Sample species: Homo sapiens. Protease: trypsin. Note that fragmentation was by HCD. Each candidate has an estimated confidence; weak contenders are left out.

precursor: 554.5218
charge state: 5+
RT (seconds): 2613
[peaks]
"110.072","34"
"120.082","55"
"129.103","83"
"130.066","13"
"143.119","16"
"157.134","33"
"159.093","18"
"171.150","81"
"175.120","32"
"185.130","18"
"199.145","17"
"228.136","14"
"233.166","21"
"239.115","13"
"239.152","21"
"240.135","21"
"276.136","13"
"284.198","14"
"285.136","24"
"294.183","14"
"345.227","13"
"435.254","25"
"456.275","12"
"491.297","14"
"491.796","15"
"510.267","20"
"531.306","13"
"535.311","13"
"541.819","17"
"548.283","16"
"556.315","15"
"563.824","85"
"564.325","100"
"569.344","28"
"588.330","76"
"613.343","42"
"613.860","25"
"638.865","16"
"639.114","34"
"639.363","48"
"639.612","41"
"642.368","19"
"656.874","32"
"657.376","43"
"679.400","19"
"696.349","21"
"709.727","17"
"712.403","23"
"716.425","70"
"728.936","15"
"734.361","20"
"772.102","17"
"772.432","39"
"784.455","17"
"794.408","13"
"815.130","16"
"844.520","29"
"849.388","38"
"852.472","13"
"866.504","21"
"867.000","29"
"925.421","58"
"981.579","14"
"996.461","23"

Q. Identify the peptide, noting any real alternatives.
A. {"VVQKGLQFHFQVFKTHKKGWGLR": "confident, 99%"}

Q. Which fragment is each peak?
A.
175.120: y_1
345.227: y_3
531.306: y_4
588.330: y_5
716.425: y_6
844.520: y_7
981.579: y_8
491.297: y_8²⁺
541.819: y_9²⁺
679.400: y_11²⁺
728.936: y_12²⁺
866.504: y_14²⁺
772.102: y_19³⁺
199.145: b_2
656.874: b_11²⁺
642.368: b_16³⁺
784.455: y_13-NH3²⁺
171.150: a_2
110.072: immonium H
120.082: immonium F
159.093: immonium W
491.796: y_8²⁺ M+1
657.376: b_11²⁺ M+1
772.432: y_19³⁺ M+1
867.000: y_14²⁺ M+1

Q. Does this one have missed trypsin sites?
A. 4, after K4, K14, K17 and K18.

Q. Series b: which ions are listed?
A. b2, b11 and b16.

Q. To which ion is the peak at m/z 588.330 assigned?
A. m/z 588.330 is labelled y_5, which refers to the last 5 residues (GWGLR), charge 1+.